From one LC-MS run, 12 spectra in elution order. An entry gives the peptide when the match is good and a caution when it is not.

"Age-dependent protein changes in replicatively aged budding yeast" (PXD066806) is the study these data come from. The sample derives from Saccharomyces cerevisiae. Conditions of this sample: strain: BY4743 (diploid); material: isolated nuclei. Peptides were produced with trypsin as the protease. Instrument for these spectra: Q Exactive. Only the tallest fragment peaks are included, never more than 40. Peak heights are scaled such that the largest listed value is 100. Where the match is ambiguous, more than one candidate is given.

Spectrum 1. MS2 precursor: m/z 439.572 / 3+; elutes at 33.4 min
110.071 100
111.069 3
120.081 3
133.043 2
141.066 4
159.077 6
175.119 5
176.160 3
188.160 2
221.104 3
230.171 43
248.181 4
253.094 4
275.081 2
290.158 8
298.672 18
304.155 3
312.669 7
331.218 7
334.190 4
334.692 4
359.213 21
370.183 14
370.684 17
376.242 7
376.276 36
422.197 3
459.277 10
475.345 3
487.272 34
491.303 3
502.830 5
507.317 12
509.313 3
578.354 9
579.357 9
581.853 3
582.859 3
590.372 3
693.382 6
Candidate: [TMT6plex]-EQHDAMK[TMT6plex]
Assignment confidence: 99%
PTMs: a TMT 6/10/11-plex tag on the N-terminus and a TMT 6/10/11-plex tag on K7
Protein: ATP synthase subunit alpha, mitochondrial (ATP1, P07251)
Residues whose order the peaks leave open: none
Assigned peaks: 110.071 imm H; 230.171 cleaved tag; 253.094 HD internal; 304.155 b3-NH3^2; 312.669 b3^2; 331.218 a1; 359.213 b1; 370.183 b4^2; 376.276 y1; 459.277 a2; 487.272 b2; 507.317 y2; 578.354 y3; 693.382 y4

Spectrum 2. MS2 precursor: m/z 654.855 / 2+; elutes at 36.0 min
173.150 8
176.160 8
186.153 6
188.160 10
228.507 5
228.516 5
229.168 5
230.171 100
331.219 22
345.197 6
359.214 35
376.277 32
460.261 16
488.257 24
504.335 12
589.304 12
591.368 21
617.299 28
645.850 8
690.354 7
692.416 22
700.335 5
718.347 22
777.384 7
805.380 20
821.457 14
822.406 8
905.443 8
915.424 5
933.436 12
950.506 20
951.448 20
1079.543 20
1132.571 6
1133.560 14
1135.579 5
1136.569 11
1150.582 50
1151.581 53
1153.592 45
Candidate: [TMT6plex]-EEETSQK[TMT6plex]
Assignment confidence: 99%
PTMs: a TMT 6/10/11-plex tag on the N-terminus and a TMT 6/10/11-plex tag on K7
Protein: Signal recognition particle subunit SRP54 (SRP54, P20424)
Residues whose order the peaks leave open: none
Assigned peaks: 230.171 cleaved tag; 331.219 a1; 359.214 b1; 376.277 y1; 460.261 a2; 488.257 b2; 504.335 y2; 589.304 a3; 591.368 y3; 617.299 b3; 645.850 precursor-H2O^2; 690.354 a4; 692.416 y4; 700.335 b4-H2O; 718.347 b4; 777.384 a5; 805.380 b5; 821.457 y5; 905.443 a6; 915.424 b6-H2O; 933.436 b6; 950.506 y6

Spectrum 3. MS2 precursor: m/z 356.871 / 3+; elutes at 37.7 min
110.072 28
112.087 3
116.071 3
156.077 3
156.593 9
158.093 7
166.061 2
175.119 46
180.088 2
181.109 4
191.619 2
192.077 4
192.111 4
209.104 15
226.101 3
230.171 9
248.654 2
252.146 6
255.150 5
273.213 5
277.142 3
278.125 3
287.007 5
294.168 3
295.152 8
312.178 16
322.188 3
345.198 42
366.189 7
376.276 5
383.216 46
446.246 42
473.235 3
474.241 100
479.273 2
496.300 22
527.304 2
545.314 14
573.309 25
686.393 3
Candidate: [TMT6plex]-DEVLAHR
Assignment confidence: 99%
PTMs: a TMT 6/10/11-plex tag on the N-terminus
Protein: DNA-directed RNA polymerases I and III subunit RPAC1 (RPC40, P07703)
Residues whose order the peaks leave open: none
Assigned peaks: 110.072 imm H; 112.087 imm R-NH3; 156.593 y2^2; 158.093 y1-NH3; 175.119 y1; 181.109 AH-CO internal; 192.111 y3^2; 209.104 AH internal; 230.171 cleaved tag; 248.654 y4^2; 294.168 y2-H2O; 295.152 y2-NH3; 312.178 y2; 322.188 LAH internal; 345.198 b1; 366.189 y3-NH3; 383.216 y3; 446.246 a2; 474.241 b2; 479.273 y4-NH3; 496.300 y4; 545.314 a3; 573.309 b3; 686.393 b4

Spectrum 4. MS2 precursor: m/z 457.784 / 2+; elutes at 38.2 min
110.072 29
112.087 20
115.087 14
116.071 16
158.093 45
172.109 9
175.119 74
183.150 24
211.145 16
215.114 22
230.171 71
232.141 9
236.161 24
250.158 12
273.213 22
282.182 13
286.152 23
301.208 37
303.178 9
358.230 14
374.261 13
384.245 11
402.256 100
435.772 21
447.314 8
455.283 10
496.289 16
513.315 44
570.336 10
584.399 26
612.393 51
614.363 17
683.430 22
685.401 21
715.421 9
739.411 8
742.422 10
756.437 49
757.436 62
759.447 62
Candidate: [TMT6plex]-ATPIAGR
Assignment confidence: 98%
PTMs: a TMT 6/10/11-plex tag on the N-terminus
Residues whose order the peaks leave open: P3-I4
Assigned peaks: 112.087 imm R-NH3; 158.093 y1-NH3; 175.119 y1; 183.150 PI-CO internal; 211.145 PI internal; 215.114 y2-NH3; 230.171 cleaved tag; 232.141 y2; 273.213 a1; 282.182 PIA internal; 286.152 y3-NH3; 301.208 b1; 303.178 y3; 374.261 a2; 384.245 b2-H2O; 402.256 b2; 496.289 y5-NH3; 513.315 y5; 584.399 a4; 612.393 b4; 614.363 y6; 683.430 b5

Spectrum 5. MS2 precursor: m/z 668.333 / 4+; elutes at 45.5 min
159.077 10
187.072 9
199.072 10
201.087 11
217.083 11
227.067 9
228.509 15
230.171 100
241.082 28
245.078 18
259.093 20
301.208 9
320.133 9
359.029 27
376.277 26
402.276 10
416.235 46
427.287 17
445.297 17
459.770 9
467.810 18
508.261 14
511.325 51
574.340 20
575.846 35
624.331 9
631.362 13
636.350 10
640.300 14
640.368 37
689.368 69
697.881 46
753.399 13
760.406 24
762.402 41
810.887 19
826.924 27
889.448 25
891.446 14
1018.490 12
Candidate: K[TMT6plex]SEDAEEEEDEESSNK[TMT6plex]K[TMT6plex]
Assignment confidence: 99%
PTMs: a TMT 6/10/11-plex tag on K1, a TMT 6/10/11-plex tag on K16 and a TMT 6/10/11-plex tag on K17
Protein: Nuclear localization sequence-binding protein (NSR1, P27476)
Residues whose order the peaks leave open: K1-S2, S14-K16
Assigned peaks: 159.077 DA-CO internal; 187.072 DA internal; 199.072 SE-H2O internal; 201.087 AE internal; 217.083 SE internal; 227.067 ED-H2O internal; 230.171 cleaved tag; 241.082 EE-H2O internal; 245.078 ED internal; 259.093 EE internal; 376.277 y1; 427.287 b2-H2O; 445.297 b2; 467.810 y4^2; 511.325 y5^2; 574.340 b3; 575.846 y6^2; 631.362 y7-H2O^2; 640.368 y7^2; 689.368 b4; 697.881 y8^2; 753.399 y9-H2O^2; 760.406 b5; 762.402 y9^2; 826.924 y10^2; 889.448 b6; 891.446 y11^2; 1018.490 b7

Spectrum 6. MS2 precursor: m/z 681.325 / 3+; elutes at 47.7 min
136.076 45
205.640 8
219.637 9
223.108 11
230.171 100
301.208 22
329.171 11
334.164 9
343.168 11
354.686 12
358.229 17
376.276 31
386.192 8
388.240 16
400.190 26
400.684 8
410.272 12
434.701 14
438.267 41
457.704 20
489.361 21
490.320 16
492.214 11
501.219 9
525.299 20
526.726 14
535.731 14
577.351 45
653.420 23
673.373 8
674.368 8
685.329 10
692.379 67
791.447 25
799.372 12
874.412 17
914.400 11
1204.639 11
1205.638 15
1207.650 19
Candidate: [TMT6plex]-AHSC[Carbamidomethyl]NN[Deamidated]SSYVDSNK[TMT6plex]
Assignment confidence: 95%
PTMs: a TMT 6/10/11-plex tag on the N-terminus, carbamidomethylation on C4, deamidation on N6 and a TMT 6/10/11-plex tag on K14
Protein: Non-classical export protein 2 (NCE102, Q12207)
Residues whose order the peaks leave open: S8-Y9
Assigned peaks: 136.076 imm Y; 219.637 b2^2; 230.171 cleaved tag; 301.208 b1; 334.164 b4-H2O^2; 343.168 b4^2; 376.276 y1; 400.190 b5^2; 410.272 a2; 438.267 b2; 457.704 b6^2; 490.320 y2; 492.214 b7-H2O^2; 501.219 b7^2; 525.299 b3; 535.731 b8-H2O^2; 577.351 y3; 674.368 y4-H2O; 685.329 b4; 692.379 y4; 791.447 y5; 799.372 b5; 914.400 b6

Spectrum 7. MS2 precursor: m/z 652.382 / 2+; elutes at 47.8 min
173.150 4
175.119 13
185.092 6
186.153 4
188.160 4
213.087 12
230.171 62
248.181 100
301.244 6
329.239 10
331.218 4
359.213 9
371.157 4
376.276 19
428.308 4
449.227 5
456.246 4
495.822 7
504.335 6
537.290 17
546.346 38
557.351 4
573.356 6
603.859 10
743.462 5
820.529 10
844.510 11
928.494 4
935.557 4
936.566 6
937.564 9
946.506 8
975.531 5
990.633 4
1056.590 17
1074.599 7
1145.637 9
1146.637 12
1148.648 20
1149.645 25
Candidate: [TMT6plex]-VVENQEK[TMT6plex]
Assignment confidence: 40%
Assigned peaks: 230.171 cleaved tag; 301.244 a1; 329.239 b1; 376.276 y1; 428.308 b2; 557.351 b3; 928.494 b6; 975.531 y6

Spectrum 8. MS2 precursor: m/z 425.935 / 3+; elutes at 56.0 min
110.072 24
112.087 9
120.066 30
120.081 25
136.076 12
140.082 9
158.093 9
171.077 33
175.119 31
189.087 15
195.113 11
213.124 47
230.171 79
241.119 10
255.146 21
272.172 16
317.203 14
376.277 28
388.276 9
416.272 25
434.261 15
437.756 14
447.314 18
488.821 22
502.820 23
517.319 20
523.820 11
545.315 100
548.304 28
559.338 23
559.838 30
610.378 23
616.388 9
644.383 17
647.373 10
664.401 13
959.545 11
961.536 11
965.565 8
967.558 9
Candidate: [TMT6plex]-GFNVK[TMT6plex]PR
Assignment confidence: 99%
PTMs: a TMT 6/10/11-plex tag on the N-terminus and a TMT 6/10/11-plex tag on K5
Protein: V-type proton ATPase subunit B (VMA2, P16140)
Residues whose order the peaks leave open: G1-F2
Assigned peaks: 112.087 imm R-NH3; 120.081 imm F; 158.093 y1-NH3; 175.119 y1; 230.171 cleaved tag; 255.146 y2-NH3; 272.172 y2; 434.261 b2; 502.820 b5^2; 548.304 b3; 647.373 b4

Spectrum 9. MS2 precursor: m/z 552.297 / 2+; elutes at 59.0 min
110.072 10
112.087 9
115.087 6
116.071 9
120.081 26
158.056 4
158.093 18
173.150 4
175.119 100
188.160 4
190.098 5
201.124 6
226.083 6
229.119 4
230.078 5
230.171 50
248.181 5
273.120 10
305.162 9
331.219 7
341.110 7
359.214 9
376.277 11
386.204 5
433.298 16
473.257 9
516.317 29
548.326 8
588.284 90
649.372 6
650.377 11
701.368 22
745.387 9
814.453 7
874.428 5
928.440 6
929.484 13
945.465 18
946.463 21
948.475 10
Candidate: [TMT6plex]-ENDILDR
Assignment confidence: 99%
PTMs: a TMT 6/10/11-plex tag on the N-terminus
Protein: Threonine synthase (THR4, P16120)
Residues whose order the peaks leave open: none
Assigned peaks: 112.087 imm R-NH3; 158.093 y1-NH3; 175.119 y1; 201.124 DI-CO internal; 229.119 DI internal; 230.078 ND internal; 230.171 cleaved tag; 273.120 y2-NH3; 331.219 a1; 359.214 b1; 386.204 y3-NH3; 473.257 b2; 516.317 y4; 588.284 b3; 701.368 b4; 745.387 y6; 814.453 b5; 929.484 b6

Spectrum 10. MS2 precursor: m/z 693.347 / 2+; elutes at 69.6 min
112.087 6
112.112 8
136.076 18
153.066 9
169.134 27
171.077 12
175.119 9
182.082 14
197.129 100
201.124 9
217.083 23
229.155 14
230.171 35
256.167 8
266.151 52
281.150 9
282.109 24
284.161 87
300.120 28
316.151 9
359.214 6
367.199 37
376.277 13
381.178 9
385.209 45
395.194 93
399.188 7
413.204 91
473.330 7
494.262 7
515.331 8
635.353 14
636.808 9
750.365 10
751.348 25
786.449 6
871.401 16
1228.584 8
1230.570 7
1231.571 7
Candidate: [TMT6plex]-ENYDYSRPL
Assignment confidence: 65%
Assigned peaks: 112.087 imm R-NH3; 136.076 imm Y; 229.155 y2; 230.171 cleaved tag; 359.214 b1; 635.353 y5; 751.348 b4

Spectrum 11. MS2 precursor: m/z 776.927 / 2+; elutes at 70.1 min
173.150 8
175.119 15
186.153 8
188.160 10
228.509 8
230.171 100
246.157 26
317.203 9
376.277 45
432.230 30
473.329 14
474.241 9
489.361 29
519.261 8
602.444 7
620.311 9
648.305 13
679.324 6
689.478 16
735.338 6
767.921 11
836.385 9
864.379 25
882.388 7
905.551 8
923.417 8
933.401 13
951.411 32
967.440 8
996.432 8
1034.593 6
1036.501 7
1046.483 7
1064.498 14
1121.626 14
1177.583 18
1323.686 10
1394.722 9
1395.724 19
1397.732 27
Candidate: [TMT6plex]-SDSESESILK[TMT6plex]
Assignment confidence: 99%
PTMs: a TMT 6/10/11-plex tag on the N-terminus and a TMT 6/10/11-plex tag on K10
Protein: U3 small nucleolar RNA-associated protein 20 (UTP20, P35194)
Residues whose order the peaks leave open: none
Assigned peaks: 230.171 cleaved tag; 317.203 b1; 376.277 y1; 432.230 b2; 489.361 y2; 519.261 b3; 602.444 y3; 620.311 a4; 648.305 b4; 689.478 y4; 735.338 b5; 767.921 precursor-H2O^2; 836.385 a6; 864.379 b6; 905.551 y6; 923.417 a7; 933.401 b7-H2O; 951.411 b7; 1034.593 y7; 1036.501 a8; 1046.483 b8-H2O; 1064.498 b8; 1121.626 y8; 1177.583 b9

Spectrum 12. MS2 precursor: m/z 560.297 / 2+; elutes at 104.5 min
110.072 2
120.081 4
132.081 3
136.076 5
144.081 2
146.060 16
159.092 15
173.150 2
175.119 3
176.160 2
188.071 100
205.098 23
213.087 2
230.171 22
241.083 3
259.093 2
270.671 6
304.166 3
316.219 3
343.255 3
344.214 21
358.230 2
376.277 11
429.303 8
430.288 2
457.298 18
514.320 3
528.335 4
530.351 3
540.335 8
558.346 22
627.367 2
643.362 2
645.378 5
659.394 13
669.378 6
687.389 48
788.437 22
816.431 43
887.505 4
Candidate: [TMT6plex]-NLTEEVW
Assignment confidence: 99%
PTMs: a TMT 6/10/11-plex tag on the N-terminus
Protein: Elongation factor 3A (YEF3, P16521)
Residues whose order the peaks leave open: none
Assigned peaks: 159.092 imm W; 205.098 y1; 230.171 cleaved tag; 241.083 EE-H2O internal; 259.093 EE internal; 304.166 y2; 316.219 a1; 344.214 b1; 429.303 a2; 457.298 b2; 530.351 a3; 540.335 b3-H2O; 558.346 b3; 659.394 a4; 669.378 b4-H2O; 687.389 b4; 788.437 a5; 816.431 b5